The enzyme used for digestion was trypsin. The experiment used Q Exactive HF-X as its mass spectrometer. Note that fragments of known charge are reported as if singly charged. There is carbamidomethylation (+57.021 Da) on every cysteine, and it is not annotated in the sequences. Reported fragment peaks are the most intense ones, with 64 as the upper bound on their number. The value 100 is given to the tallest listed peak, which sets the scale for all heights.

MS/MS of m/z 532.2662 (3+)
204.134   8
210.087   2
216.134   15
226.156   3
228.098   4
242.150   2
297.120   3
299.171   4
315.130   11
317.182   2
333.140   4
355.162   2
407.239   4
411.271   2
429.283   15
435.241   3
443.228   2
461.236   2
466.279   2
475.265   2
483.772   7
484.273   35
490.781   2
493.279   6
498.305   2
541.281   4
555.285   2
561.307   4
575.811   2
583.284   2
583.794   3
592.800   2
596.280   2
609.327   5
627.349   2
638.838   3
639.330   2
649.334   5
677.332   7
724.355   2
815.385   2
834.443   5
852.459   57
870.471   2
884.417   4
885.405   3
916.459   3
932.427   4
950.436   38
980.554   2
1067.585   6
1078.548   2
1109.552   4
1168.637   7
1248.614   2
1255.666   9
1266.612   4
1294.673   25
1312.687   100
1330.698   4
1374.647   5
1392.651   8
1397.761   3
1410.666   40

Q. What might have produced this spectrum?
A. AIGSTSKPQES(+79.97)PKGK, confident, 99%

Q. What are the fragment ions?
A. [(204.134, "y2 +GK"), (429.283, "y4 +PK"), (596.280, "y5 +S(+79.97)"), (950.436, "y8 +PQE"), (583.284, "y10^2 +SK"), (1266.612, "y11 +T"), (677.332, "y12^2 +S"), (1410.666, "y13 +G"), (242.150, "b3 +AIG"), (870.471, "b9"), (411.271, "y4-18"), (498.305, "y5-98"), (932.427, "y8-18"), (980.554, "y9-98"), (490.781, "y9-98^2"), (1067.585, "y10-98"), (1168.637, "y11-98"), (1248.614, "y11-18"), (1255.666, "y12-98"), (1312.687, "y13-98"), (1392.651, "y13-18"), (627.349, "b7-18"), (852.459, "b9-18"), (216.134, "SK internal"), (226.156, "KP internal"), (299.171, "TSK-18 internal"), (317.182, "TSK internal"), (333.140, "GSTS internal"), (355.162, "PQE internal")]

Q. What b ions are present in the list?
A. b3 and b9.

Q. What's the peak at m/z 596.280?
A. The signal at m/z 596.280 is annotated y5: the last 5 residues (SPKGK), charge 1+.